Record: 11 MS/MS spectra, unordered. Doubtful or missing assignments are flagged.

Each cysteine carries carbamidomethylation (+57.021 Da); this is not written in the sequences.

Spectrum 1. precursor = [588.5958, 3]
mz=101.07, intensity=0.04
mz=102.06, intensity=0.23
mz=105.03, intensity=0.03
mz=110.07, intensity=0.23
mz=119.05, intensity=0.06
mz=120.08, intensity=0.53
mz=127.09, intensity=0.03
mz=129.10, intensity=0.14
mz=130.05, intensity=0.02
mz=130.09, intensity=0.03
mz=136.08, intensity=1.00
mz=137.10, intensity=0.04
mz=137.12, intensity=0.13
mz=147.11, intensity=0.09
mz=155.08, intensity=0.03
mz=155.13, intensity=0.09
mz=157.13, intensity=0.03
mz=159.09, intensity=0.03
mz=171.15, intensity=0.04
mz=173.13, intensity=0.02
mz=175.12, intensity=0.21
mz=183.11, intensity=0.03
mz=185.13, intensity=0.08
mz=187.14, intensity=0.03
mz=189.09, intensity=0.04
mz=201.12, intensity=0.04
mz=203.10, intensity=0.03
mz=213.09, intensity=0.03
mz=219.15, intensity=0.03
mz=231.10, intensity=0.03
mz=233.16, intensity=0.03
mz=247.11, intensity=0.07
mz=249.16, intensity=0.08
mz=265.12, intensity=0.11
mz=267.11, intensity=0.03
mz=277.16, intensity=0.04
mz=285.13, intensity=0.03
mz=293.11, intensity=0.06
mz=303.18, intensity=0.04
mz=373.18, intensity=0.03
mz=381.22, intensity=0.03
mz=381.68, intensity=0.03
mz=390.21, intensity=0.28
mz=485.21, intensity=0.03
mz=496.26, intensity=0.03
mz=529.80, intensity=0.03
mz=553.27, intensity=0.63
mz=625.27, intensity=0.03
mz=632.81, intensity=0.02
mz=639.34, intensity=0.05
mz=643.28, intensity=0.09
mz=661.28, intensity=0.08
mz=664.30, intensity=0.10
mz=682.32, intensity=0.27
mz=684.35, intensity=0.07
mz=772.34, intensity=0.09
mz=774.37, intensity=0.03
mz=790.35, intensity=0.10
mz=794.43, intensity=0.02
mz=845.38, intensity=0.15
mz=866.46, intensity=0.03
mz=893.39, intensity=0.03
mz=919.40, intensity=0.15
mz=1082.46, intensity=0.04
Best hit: FAQ(deam)HGTFEYEYSQR
ID confidence: 0.99
Alternatives: none close
Mods: deamidation on Q3
Cleavages seen: 9 of 13
Stretches of unproven order: F1-H4, G5-T6
Assignments: 136.08 is immonium Y; 553.27 is y4; 120.08 is immonium F; 390.21 is y3; 682.32 is y5; 102.06 is immonium E; 110.07 is immonium H; 175.12 is y1; 919.40 is b8; 845.38 is y6; 265.12 is int. EY-CO; 790.35 is b7; 664.30 is y5-H2O; 643.28 is b6; 772.34 is b7-H2O; 293.11 is int. EY; 1082.46 is b9; 101.07 is immonium Q; 303.18 is y2; 625.27 is b6-H2O; 485.21 is b4; 267.11 is int. Q(deam)H; 373.18 is y3-NH3

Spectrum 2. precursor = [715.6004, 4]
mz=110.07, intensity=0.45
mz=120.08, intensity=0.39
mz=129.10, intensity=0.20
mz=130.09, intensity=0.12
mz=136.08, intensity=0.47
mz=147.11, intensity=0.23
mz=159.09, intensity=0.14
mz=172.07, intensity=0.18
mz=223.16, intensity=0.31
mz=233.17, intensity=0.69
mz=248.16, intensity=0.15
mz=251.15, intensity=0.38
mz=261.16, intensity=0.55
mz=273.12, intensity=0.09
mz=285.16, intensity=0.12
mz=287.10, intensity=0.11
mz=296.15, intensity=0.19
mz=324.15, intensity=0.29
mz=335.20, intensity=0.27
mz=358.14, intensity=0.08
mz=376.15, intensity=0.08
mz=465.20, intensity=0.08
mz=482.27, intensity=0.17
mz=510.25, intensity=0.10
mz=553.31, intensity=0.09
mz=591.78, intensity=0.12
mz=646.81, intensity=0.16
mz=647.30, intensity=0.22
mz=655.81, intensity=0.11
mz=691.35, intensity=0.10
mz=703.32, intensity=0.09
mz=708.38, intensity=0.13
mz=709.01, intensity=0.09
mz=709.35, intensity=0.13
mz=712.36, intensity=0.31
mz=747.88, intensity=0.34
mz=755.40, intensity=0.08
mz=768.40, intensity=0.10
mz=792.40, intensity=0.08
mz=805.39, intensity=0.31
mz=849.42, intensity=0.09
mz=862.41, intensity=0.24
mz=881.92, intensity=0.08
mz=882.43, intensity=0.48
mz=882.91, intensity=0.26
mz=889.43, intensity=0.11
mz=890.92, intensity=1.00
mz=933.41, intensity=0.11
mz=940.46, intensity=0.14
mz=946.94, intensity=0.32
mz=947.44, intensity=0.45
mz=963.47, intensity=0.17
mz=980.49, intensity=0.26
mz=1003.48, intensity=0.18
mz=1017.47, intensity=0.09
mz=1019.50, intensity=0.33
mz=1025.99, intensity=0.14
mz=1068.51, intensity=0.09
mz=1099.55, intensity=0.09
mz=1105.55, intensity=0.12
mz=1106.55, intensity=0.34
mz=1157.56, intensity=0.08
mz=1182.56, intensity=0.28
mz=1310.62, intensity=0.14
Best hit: LFLGNYTGNVGNDALQYHNNTAFSTK
ID confidence: 0.90
Alternatives: none close
Mods: none
Cleavages seen: 18 of 25
Stretches of unproven order: L1-F2, L3-Y6, G8-N9, H18-N19, N20-T21
Assignments: 890.92 is y16 2+; 233.17 is a2; 261.16 is b2; 136.08 is immonium Y; 110.07 is immonium H; 120.08 is immonium F; 747.88 is y13 2+; 1019.50 is y9; 805.39 is y14 2+; 712.36 is y12 2+; 1182.56 is y10; 335.20 is y3; 980.49 is b9; 862.41 is y15 2+; 147.11 is y1; 647.30 is y11-NH3 2+; 129.10 is y1-H2O; 172.07 is int. GN; 963.47 is b9-NH3; 482.27 is y4; 646.81 is y11-H2O 2+; 248.16 is y2; 1310.62 is y11; 940.46 is y17 2+; 1025.99 is y19 2+; 708.38 is b6; 130.09 is y1-NH3; 285.16 is int. LGN; 591.78 is y10 2+; 655.81 is y11 2+; 287.10 is int. GND; 768.40 is y7; 510.25 is y9 2+; 691.35 is b6-NH3; 273.12 is int. TGN; 1017.47 is y19-NH3 2+; 553.31 is y5; 849.42 is b8-NH3; 792.40 is b7-NH3; 881.92 is y16-H2O 2+; 358.14 is int. GNDA

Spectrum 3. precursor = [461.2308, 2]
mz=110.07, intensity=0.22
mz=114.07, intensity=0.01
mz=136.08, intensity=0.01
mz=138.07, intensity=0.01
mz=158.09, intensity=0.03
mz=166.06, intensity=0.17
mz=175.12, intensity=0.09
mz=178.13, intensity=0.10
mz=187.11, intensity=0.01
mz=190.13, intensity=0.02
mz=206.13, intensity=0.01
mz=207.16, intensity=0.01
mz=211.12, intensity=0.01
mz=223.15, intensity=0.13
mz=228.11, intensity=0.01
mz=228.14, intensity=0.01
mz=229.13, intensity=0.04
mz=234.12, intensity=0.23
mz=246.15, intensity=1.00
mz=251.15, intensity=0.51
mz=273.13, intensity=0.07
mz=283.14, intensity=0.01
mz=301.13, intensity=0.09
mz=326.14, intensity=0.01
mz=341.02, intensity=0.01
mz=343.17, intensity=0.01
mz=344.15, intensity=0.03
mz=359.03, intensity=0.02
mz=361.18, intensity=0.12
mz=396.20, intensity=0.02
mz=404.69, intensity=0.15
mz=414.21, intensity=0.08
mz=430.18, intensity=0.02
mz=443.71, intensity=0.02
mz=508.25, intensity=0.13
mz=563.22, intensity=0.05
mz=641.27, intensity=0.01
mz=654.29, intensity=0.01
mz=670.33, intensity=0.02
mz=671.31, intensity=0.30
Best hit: LHYFN(deam)AR
ID confidence: 0.99
Alternatives: none close
Mods: deamidation on N5
Cleavages seen: 6 of 6
Stretches of unproven order: none
Assignments: 246.15 is y2; 251.15 is b2; 671.31 is y5; 110.07 is immonium H; 404.69 is y6 2+; 508.25 is y4; 223.15 is a2; 361.18 is y3; 301.13 is int. HY; 175.12 is y1; 414.21 is b3; 273.13 is int. HY-CO; 563.22 is int. HYFN(deam); 229.13 is y2-NH3; 158.09 is y1-NH3; 344.15 is y3-NH3; 396.20 is b3-H2O; 654.29 is y5-NH3; 343.17 is y3-H2O; 136.08 is immonium Y; 228.14 is y2-H2O

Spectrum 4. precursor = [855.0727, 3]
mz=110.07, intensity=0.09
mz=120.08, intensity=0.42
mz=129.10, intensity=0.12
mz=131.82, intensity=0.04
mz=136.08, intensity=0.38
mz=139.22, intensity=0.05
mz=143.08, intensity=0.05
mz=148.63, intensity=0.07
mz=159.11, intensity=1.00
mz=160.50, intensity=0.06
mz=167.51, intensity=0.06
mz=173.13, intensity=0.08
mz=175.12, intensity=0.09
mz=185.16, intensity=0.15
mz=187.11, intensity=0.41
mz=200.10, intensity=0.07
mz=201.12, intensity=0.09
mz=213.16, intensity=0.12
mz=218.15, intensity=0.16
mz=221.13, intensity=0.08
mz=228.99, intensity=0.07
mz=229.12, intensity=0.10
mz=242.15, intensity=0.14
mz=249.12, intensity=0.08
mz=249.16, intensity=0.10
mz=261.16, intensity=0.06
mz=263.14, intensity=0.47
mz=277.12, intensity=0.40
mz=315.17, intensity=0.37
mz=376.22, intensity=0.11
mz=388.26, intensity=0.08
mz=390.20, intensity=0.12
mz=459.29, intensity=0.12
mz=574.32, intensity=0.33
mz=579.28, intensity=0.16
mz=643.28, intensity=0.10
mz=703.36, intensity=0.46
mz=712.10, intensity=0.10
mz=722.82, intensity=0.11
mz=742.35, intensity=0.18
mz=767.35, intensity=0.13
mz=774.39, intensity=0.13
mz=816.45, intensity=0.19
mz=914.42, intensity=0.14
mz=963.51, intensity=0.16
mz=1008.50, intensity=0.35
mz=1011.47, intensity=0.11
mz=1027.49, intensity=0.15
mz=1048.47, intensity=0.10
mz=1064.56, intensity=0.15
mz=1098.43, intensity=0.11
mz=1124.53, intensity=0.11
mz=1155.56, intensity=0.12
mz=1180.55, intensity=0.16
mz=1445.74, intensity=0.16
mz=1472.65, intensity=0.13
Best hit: SVQMMTQSHSFSFTFLEDLQAK with an M+1 precursor
ID confidence: 0.90
Alternatives: none close
Mods: none
Cleavages seen: 10 of 21
Stretches of unproven order: S1-V2, M4-S10, F11-F13, L19-Q20, A21-K22
Assignments: 159.11 is a2; 703.36 is y6; 120.08 is immonium F; 187.11 is b2; 315.17 is b3; 574.32 is y5; 816.45 is y7; 218.15 is y2; 963.51 is y8; 1445.74 is y12; 1064.56 is y9; 242.15 is int. LQ; 459.29 is y4; 129.10 is y1-H2O; 390.20 is int. FLE; 1124.53 is y19 2+; 229.12 is int. DL; 110.07 is immonium H; 201.12 is y2-NH3; 249.12 is int. FT; 221.13 is int. FT-CO; 200.10 is int. QA; 261.16 is int. FL

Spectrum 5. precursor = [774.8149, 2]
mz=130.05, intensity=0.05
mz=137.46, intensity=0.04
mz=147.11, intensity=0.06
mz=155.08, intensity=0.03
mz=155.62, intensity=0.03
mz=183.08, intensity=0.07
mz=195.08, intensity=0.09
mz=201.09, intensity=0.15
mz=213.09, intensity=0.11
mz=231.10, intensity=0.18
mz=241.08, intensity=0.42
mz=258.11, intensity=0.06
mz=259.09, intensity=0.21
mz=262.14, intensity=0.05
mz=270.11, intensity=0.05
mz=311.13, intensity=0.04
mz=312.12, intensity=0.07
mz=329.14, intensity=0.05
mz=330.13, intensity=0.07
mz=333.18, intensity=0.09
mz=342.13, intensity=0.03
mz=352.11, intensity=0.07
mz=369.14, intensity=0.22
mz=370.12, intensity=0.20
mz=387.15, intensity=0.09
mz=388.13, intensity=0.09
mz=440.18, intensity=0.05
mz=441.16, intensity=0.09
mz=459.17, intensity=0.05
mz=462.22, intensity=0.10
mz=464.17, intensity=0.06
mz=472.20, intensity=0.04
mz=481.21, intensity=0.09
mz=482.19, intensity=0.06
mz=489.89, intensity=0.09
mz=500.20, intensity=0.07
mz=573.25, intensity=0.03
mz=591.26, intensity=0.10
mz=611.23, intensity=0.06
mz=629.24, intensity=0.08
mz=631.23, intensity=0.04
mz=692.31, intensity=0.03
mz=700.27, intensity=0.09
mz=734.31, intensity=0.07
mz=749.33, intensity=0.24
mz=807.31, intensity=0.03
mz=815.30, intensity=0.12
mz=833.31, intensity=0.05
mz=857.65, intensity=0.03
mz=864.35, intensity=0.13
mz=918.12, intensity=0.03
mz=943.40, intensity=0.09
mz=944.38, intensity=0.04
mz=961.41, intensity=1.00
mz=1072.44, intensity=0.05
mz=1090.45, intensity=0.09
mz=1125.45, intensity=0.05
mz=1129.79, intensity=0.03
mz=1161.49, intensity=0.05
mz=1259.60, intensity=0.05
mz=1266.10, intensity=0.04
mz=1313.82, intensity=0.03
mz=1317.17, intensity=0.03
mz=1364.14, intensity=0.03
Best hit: EEQ(deam)AEPDGTEEADK
ID confidence: 0.90
Alternatives: EEQAEPDGTEEADK with an M+1 precursor (confidence 0.05)
The 1 Da shift has two readings: isotope or deamidation.
Mods: deamidation on Q3
Cleavages seen: 12 of 13
Stretches of unproven order: none
Assignments, assuming the first: 961.41 is y9; 241.08 is b2-H2O; 749.33 is y7; 259.09 is b2; 370.12 is b3-H2O; 231.10 is a2; 201.09 is int. Q(deam)A; 864.35 is y8; 213.09 is int. PD; 462.22 is y4; 591.26 is y5; 441.16 is b4-H2O; 943.40 is y9-H2O; 481.21 is y9 2+; 1090.45 is y10; 333.18 is y3; 388.13 is b3; 629.24 is int. PDGTEE; 312.12 is int. EQ(deam)A-H2O; 330.13 is int. EQ(deam)A; 500.20 is int. PDGTE; 147.11 is y1; 459.17 is b4; 1072.44 is y10-H2O; 270.11 is int. PDG; 262.14 is y2; 1161.49 is y11; 472.20 is y9-H2O 2+; 944.38 is y9-NH3; 692.31 is y6; 342.13 is int. EPD; 573.25 is y5-H2O

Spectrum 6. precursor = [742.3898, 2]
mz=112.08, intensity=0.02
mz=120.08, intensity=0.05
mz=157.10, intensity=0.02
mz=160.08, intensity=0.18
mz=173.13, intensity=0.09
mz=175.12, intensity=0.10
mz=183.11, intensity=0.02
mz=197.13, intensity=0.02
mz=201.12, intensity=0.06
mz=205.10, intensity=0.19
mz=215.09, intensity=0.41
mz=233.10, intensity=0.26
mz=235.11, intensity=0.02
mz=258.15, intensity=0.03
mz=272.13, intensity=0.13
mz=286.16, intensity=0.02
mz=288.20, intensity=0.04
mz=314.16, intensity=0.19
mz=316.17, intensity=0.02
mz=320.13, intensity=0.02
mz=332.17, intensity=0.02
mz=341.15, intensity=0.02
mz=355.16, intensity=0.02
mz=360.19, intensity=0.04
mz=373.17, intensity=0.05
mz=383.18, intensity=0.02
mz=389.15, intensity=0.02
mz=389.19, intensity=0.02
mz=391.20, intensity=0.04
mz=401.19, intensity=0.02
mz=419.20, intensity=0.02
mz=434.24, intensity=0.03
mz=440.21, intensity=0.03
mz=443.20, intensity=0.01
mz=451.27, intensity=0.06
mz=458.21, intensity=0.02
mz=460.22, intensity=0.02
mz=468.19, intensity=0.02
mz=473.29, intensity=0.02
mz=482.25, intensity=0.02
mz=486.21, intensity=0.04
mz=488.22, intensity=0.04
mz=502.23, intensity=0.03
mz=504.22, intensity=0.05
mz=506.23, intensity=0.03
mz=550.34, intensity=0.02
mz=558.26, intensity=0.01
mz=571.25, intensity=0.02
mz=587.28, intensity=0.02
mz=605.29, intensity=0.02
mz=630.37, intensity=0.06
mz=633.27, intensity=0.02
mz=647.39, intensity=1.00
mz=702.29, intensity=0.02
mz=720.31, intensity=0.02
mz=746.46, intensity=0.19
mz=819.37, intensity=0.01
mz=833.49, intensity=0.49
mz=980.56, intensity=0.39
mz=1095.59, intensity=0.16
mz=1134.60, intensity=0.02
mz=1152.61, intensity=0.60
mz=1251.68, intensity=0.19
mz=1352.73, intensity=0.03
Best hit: MTVGN(deam)FSVPVYIR
ID confidence: 0.99
Alternatives: none close
Mods: deamidation on N5
Cleavages seen: 12 of 12
Stretches of unproven order: none
Assignments: 647.39 is y5; 1152.61 is y10; 833.49 is y7; 215.09 is b2-H2O; 980.56 is y8; 233.10 is b2; 746.46 is y6; 1251.68 is y11; 205.10 is a2; 314.16 is b3-H2O; 1095.59 is y9; 272.13 is int. VGN(deam); 175.12 is y1; 173.13 is int. TV-CO; 630.37 is y5-NH3; 451.27 is y3; 201.12 is int. TV; 373.17 is int. TVGN(deam); 504.22 is b5; 120.08 is immonium F; 360.19 is int. PVY; 288.20 is y2; 486.21 is b5-H2O; 434.24 is y3-NH3; 258.15 is int. TVG; 1352.73 is y12; 633.27 is b6-H2O; 389.19 is b4; 235.11 is int. FS; 320.13 is int. GN(deam)F; 720.31 is b7-H2O; 419.20 is int. VGN(deam)F; 197.13 is int. VP; 332.17 is b3; 157.10 is int. VG; 550.34 is y4; 183.11 is int. TV-H2O; 1134.60 is y10-H2O; 819.37 is b8-H2O

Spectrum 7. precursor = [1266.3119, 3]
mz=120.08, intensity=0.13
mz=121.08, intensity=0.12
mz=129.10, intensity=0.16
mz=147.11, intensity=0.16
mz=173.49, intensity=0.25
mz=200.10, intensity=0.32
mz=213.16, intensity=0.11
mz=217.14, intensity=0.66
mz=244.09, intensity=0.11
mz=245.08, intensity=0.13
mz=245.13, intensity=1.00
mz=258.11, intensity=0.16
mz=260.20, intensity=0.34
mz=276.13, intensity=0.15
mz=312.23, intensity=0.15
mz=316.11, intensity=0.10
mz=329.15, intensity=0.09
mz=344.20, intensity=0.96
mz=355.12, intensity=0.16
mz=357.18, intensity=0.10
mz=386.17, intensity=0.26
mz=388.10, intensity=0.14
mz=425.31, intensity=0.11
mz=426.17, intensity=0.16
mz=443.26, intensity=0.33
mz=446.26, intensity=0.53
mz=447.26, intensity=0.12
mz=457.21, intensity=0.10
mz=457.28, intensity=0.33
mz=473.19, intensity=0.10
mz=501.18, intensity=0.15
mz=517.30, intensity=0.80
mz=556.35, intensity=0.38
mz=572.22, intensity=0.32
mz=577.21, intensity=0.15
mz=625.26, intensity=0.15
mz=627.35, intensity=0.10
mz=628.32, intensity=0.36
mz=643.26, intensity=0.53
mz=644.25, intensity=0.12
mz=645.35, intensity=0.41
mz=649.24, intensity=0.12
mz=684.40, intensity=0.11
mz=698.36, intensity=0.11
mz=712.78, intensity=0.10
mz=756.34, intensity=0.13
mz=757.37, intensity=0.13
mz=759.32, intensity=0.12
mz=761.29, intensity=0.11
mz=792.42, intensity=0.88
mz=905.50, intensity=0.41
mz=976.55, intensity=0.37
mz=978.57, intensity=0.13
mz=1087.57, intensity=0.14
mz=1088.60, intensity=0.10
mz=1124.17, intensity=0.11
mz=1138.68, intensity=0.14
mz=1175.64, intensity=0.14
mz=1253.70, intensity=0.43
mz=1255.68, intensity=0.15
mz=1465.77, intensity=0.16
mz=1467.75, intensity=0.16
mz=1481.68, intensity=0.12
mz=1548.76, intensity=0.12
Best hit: MLVVLLQANRDPDAGIDEAQVEQDAQALFQAGELK with an M+1 precursor
ID confidence: 0.70
Alternatives: MLVVLLQANRDPDAGIDEAQVEQ(deam)DAQALFQAGELK (confidence 0.15); other (confidence 0.15)
The 1 Da shift has two readings: isotope or deamidation.
Assignments, assuming the first: 245.13 is b2; 344.20 is b3; 792.42 is y7; 517.30 is y5; 217.14 is a2; 446.26 is y4; 1253.70 is b11; 645.35 is y6; 905.50 is y8; 556.35 is b5; 976.55 is y9; 628.32 is y6-NH3; 260.20 is y2; 443.26 is b4; 200.10 is int. QA; 386.17 is int. DAQA; 147.11 is y1; 129.10 is y1-H2O; 1465.77 is b13; 258.11 is int. EQ; 312.23 is int. LVV; 276.13 is int. FQ; 1138.68 is b10; 1087.57 is y10-NH3; 1175.64 is y11; 120.08 is immonium F; 245.08 is int. DE; 244.09 is int. QD; 425.31 is int. LVVL; 213.16 is int. LV; 627.35 is b11 2+; 357.18 is int. QVE; 316.11 is int. DEA; 329.15 is int. EAQ

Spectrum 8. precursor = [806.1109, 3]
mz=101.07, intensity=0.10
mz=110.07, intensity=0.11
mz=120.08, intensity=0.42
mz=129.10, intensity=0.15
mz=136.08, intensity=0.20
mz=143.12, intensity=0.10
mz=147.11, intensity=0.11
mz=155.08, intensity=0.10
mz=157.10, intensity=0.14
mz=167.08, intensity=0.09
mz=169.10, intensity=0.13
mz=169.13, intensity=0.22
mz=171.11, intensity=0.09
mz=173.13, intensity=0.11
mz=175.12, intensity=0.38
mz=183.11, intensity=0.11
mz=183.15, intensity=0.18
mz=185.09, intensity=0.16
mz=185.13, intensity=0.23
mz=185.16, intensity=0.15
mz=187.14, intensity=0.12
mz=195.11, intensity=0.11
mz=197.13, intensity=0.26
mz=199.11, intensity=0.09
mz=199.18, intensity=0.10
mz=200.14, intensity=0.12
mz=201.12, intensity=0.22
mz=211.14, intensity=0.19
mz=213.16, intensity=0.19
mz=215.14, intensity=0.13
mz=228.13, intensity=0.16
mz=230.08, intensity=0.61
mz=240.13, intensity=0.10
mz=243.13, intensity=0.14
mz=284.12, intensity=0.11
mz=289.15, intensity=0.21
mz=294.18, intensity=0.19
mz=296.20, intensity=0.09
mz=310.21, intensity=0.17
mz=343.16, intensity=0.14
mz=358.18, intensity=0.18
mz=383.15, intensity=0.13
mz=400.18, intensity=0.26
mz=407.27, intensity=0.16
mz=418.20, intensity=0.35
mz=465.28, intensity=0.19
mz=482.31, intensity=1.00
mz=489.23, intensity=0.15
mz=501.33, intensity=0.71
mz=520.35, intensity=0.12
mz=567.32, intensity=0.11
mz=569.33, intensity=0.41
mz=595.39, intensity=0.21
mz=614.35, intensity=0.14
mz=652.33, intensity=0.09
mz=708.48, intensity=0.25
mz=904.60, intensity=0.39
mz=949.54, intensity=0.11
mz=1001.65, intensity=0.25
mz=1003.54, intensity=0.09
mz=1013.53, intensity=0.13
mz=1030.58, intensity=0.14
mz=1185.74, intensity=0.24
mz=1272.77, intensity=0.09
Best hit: DNLGISTDNLTSPSPPVLIPPLR
ID confidence: 0.99
Alternatives: none close
Mods: none
Cleavages seen: 11 of 22
Stretches of unproven order: D1-N2, I5-T11, P13-S14, P16-V17, P20-L22
Assignments: 482.31 is y4; 501.33 is y9 2+; 230.08 is b2; 904.60 is y8; 175.12 is y1; 400.18 is b4; 708.48 is y6; 1001.65 is y9; 1185.74 is y11; 595.39 is y5; 294.18 is int. PPV; 465.28 is y4-NH3; 310.21 is int. PVL; 407.27 is int. PPVL; 343.16 is b3; 383.15 is b4-NH3; 520.35 is int. PPVLI; 1272.77 is y12

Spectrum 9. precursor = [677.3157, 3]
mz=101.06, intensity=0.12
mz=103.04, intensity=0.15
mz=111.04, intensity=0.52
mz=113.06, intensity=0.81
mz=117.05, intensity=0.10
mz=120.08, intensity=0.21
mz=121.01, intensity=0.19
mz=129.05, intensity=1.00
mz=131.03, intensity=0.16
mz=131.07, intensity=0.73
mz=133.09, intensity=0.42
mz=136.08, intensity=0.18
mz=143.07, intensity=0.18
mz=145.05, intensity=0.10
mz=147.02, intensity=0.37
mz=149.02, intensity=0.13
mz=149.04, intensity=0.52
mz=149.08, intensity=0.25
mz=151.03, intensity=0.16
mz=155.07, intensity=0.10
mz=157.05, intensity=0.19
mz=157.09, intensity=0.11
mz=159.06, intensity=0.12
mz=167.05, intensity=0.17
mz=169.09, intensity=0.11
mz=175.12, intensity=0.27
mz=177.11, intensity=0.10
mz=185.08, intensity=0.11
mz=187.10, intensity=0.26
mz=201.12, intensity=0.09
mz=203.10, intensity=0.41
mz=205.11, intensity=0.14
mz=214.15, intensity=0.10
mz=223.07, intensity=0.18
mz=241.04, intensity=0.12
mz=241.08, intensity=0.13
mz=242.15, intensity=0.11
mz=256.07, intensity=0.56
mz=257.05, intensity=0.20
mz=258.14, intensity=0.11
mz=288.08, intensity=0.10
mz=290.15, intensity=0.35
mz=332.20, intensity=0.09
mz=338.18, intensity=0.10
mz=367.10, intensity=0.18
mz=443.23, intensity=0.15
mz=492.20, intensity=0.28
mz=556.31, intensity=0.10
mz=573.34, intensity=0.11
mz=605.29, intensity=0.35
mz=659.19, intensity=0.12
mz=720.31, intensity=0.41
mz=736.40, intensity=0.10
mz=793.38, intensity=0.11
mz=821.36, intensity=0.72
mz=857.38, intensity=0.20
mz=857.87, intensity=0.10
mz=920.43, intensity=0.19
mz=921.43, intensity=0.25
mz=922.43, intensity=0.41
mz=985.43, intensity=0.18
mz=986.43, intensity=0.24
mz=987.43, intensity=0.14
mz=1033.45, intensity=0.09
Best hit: QLFALYSGN(deam)DVTDISDDR
ID confidence: 0.98
Alternatives: none close
Mods: deamidation on N9
Cleavages seen: 10 of 17
Stretches of unproven order: Q1-L2, F3-L5, S7-D10, S15-D16
Assignments: 821.36 is y7; 720.31 is y6; 605.29 is y5; 290.15 is y2; 492.20 is y4; 175.12 is y1; 120.08 is immonium F; 920.43 is y8; 136.08 is immonium Y; 443.23 is b4-NH3; 242.15 is b2; 573.34 is b5; 736.40 is b6; 288.08 is int. GN(deam)D; 214.15 is a2; 556.31 is b5-NH3; 332.20 is int. LFA

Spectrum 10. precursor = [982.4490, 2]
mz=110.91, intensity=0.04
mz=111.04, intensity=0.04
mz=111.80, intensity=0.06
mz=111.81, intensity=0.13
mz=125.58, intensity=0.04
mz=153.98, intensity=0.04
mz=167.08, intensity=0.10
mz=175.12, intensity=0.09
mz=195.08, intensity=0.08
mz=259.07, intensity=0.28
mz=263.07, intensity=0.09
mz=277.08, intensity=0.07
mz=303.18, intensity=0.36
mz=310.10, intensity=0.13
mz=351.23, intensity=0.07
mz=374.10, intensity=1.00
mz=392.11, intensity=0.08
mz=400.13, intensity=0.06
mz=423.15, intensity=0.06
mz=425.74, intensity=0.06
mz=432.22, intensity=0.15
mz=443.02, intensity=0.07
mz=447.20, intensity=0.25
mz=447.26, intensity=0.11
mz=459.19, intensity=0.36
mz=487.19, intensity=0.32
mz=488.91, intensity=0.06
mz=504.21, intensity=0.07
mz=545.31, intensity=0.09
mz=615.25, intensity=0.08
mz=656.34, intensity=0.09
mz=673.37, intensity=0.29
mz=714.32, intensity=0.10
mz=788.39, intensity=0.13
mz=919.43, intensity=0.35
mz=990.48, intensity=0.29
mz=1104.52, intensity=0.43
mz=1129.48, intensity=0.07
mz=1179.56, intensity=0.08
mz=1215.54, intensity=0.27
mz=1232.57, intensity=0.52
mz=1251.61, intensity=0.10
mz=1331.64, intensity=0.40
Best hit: EM(ox)DLQVQNAMDQLEQR
ID confidence: 0.99
Alternatives: none close
Mods: oxidation on M2
Cleavages seen: 13 of 15
Stretches of unproven order: E1-M2, L4-Q5
Assignments: 374.10 is b3-H2O; 1232.57 is y10; 1104.52 is y9; 1331.64 is y11; 303.18 is y2; 919.43 is y7; 487.19 is b4-H2O; 673.37 is y5; 990.48 is y8; 259.07 is b2-H2O; 1215.54 is y10-NH3; 432.22 is y3; 788.39 is y6; 714.32 is b6-H2O; 263.07 is int. M(ox)D; 175.12 is y1; 656.34 is y5-NH3; 545.31 is y4; 615.25 is b5-H2O; 392.11 is b3; 277.08 is b2; 504.21 is int. M(ox)DLQ

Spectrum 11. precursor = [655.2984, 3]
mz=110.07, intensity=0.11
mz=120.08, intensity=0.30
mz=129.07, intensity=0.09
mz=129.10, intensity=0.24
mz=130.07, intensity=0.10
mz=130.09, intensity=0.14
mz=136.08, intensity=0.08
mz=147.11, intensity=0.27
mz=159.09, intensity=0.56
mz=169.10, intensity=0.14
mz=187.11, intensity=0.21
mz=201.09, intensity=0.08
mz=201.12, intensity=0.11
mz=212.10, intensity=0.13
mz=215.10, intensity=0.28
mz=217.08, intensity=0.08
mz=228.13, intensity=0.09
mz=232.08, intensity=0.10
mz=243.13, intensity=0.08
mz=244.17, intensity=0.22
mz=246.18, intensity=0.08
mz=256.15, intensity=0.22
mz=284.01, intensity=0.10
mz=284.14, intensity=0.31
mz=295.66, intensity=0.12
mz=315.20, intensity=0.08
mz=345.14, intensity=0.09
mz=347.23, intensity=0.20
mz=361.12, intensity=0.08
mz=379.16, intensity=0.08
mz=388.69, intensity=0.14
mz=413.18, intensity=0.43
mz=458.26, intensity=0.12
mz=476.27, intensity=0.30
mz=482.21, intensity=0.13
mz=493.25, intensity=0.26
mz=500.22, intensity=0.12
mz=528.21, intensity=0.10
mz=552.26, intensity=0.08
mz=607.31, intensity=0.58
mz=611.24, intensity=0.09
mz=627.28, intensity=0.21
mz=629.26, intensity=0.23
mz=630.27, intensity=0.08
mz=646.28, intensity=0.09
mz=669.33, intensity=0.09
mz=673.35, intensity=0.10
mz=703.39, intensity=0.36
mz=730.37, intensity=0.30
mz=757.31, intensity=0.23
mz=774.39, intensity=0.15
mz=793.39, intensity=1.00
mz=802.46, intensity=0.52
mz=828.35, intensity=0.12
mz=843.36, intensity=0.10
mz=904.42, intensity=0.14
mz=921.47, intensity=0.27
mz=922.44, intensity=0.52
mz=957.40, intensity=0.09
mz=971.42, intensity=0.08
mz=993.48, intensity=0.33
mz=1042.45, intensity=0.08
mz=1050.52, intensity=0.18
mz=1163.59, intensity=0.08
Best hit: VDPWESEQAQ(deam)WMETVK
ID confidence: 0.99
Alternatives: none close
Mods: deamidation on Q10
Cleavages seen: 11 of 15
Stretches of unproven order: V1-D2, P3-E5, S6-E7
Assignments: 793.39 is y6; 607.31 is y5; 159.09 is immonium W; 922.44 is y7; 413.18 is int. PWE; 993.48 is y8; 284.14 is int. PW; 476.27 is y4; 215.10 is b2; 147.11 is y1; 129.10 is y1-H2O; 757.31 is int. PWESEQ; 629.26 is int. PWESE; 256.15 is int. PW-CO; 627.28 is b5; 187.11 is a2; 347.23 is y3; 388.69 is y6-NH3 2+; 130.09 is y1-NH3; 904.42 is y7-H2O; 500.22 is int. PWES; 458.26 is y4-H2O; 201.12 is int. TV; 528.21 is int. DPWE; 843.36 is b7; 345.14 is int. SEQ; 217.08 is int. ES; 201.09 is int. AQ(deam); 1042.45 is b9; 246.18 is y2; 552.26 is y9-H2O 2+; 971.42 is b8

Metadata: Species sampled: Homo sapiens. Peptides were generated by digestion with trypsin. Precursors were fragmented using HCD.